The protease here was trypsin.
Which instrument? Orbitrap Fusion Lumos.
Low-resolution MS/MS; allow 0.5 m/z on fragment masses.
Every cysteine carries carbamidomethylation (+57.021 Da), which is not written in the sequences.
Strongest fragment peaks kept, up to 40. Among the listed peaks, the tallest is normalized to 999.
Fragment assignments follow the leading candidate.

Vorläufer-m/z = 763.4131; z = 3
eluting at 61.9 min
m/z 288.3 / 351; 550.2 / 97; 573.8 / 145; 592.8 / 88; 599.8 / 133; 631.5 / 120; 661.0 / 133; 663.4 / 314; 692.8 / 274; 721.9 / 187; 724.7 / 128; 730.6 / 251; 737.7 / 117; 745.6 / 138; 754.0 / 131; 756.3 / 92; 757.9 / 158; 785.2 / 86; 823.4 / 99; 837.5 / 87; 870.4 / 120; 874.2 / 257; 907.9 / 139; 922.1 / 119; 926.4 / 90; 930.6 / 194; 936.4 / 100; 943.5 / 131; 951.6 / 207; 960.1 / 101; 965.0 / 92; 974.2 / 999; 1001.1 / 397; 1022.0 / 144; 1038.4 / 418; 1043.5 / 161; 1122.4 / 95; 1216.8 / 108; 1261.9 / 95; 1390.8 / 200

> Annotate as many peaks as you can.
288.3 y2 | 550.2 y4 | 573.8 y9 2+ | 631.5 y10 2+ | 663.4 y5 | 730.6 y18 3+ | 870.4 b15 2+ or a8 | 874.2 y14 2+ | 930.6 y15 2+ | 943.5 b16 2+ | 965.0 y16-H2O 2+ | 974.2 y16 2+ | 1001.1 b17 2+ | 1038.4 y17 2+ | 1261.9 y10 | 1390.8 y11

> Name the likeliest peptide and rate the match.
  VNKSINEIEDLNQKIFDLR, probability 99%

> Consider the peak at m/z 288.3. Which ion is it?
The peak at m/z 288.3 belongs to y2, i.e. the last 2 residues (LR), charge 1+.